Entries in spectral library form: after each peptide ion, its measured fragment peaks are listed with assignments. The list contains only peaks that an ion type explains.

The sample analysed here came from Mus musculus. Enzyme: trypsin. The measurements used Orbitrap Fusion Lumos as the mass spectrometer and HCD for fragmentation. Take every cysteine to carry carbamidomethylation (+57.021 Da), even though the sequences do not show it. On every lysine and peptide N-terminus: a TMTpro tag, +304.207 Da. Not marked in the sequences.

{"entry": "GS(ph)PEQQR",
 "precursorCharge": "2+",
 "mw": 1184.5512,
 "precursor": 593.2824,
 "peaks": [[157.108,0.04,"y1-H2O+"],[158.092,0.06,"y1-NH3+"],[175.119,0.21,"y1+"],[303.177,0.06,"y2+"],[305.214,0.06,"cleaved tag"],[362.235,0.07,"b1+"],[431.235,0.19,"y3+"],[431.257,0.41,"b2-H3PO4+"],[544.294,1.00,"p-H3PO4++"],[640.306,0.06,"y5-NH3+"],[657.331,0.59,"y5+"],[726.354,0.04,"y6-H3PO4+"]]}
Probability correct: 98%